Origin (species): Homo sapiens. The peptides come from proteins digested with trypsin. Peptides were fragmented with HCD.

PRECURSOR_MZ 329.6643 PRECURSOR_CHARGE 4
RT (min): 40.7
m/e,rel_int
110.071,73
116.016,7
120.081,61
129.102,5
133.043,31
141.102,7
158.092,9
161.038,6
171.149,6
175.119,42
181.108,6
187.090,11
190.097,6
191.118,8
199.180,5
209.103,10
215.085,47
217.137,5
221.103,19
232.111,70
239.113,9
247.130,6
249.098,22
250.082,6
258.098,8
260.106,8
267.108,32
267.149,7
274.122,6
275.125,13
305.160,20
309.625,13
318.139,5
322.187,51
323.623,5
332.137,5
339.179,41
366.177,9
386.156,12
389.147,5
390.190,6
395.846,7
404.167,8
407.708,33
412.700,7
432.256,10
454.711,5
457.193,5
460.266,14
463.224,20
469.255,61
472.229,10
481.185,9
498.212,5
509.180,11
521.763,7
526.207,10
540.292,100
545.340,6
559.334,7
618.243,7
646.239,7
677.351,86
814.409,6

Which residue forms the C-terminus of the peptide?
Arginine, written R.

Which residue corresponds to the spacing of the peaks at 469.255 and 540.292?
Observed 71.037, residue mass 71.037, matched to alanine (A).

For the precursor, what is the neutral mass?
Applying (m/z − 1.00728) × 4 yields 1314.628 Da.

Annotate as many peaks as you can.
* 110.071 = imm(H)
* 120.081 = imm(F)
* 133.043 = imm(C(cam))
* 158.092 = y1-NH3
* 175.119 = y1
* 181.108 = int HA-CO
* 209.103 = int HA
* 232.111 = int C[Carbamidomethyl]V-CO
* 239.113 = int EH-CO
* 247.130 = int HH-CO
* 249.098 = int EH-H2O
* 260.106 = int C[Carbamidomethyl]V
* 267.108 = int EH
* 274.122 = b2
* 275.125 = int HH
* 305.160 = y2-NH3
* 322.187 = y2
* 339.179 = y5++
* 366.177 = int VEH
* 386.156 = int EHH-H2O
* 389.147 = int C[Carbamidomethyl]VE
* 404.167 = int EHH
* 407.708 = y6++
* 463.224 = y7-H2O++
* 469.255 = y3
* 472.229 = y7++
* 521.763 = y8++
* 526.207 = int C[Carbamidomethyl]VEH
* 540.292 = y4
* 677.351 = y5
* 814.409 = y6

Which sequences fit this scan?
{"IC[Carbamidomethyl]VEHHAFFR": "confident, 99%"}

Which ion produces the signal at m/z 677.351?
m/z 677.351 is due to y5, that is, the last 5 residues (HAFFR), charge 1+.

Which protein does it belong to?
FERM, ARHGEF and pleckstrin domain-containing protein 1 (FARP1, Q9Y4F1), residues 308 to 317.

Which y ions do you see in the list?
y1, y2, y3, y4, y5, y6, y7 and y8.

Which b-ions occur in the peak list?
b2.